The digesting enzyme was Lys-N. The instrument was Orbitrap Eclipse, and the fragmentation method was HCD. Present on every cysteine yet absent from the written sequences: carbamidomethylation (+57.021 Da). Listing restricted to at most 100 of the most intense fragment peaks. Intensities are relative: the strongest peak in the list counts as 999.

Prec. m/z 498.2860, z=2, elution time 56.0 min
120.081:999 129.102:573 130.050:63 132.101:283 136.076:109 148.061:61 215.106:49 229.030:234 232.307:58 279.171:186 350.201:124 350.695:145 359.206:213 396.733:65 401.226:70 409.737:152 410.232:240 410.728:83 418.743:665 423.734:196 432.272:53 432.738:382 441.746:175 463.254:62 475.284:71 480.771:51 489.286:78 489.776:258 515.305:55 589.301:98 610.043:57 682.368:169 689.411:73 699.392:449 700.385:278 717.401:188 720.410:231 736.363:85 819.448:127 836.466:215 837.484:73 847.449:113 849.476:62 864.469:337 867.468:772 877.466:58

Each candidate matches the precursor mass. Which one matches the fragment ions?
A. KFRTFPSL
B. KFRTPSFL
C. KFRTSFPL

The answer is B.

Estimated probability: 0.99
Peaks accounted for: 120.081: immonium F, 132.101: y1, 279.171: y2, 350.201: b6-H2O++, 350.695: b6-NH3++, 359.206: b6++, 423.734: b7-H2O++, 432.272: b3, 432.738: b7++, 463.254: y4, 489.286: precursor-H2O++, 489.776: precursor-NH3++, 515.305: b4-H2O, 689.411: a6, 699.392: b6-H2O, 717.401: b6, 847.449: b7-NH3, 864.469: b7, 867.468: y7